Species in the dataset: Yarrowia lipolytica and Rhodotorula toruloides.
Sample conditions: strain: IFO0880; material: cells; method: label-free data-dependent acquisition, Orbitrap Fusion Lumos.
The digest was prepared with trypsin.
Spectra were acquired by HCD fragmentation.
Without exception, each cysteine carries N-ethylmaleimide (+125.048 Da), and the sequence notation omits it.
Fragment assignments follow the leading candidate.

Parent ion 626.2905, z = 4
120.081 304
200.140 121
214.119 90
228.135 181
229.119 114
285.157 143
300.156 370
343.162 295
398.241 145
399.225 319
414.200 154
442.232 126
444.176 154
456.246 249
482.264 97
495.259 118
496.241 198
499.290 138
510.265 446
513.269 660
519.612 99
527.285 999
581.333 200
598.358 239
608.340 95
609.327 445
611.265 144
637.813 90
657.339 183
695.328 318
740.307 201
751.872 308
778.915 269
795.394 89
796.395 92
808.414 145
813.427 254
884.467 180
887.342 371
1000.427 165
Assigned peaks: 510.265 (y4); 657.339 (y5); 813.427 (y7); 884.467 (y8); 637.813 (y12^2+); 695.328 (y13^2+); 751.872 (y14^2+); 808.414 (y15^2+); 496.241 (b4); 611.265 (b5); 740.307 (b6); 887.342 (b7); 444.176 (b7^2+); 1000.427 (b8); 228.135 (int(AGV)); 300.156 (int(LDA)); 343.162 (int(NLD)); 120.081 (F immonium)
Call: HMNLDEM(ox)ILDADGFAGVFPEHK
Assignment confidence: 0.99
PTMs: oxidation on M7
Precursor error: -1.1 ppm
Backbone bonds with an ion: 11 of 21
Residues whose order the peaks leave open: H1-L4, A11-F14, G16-V17, P19-K22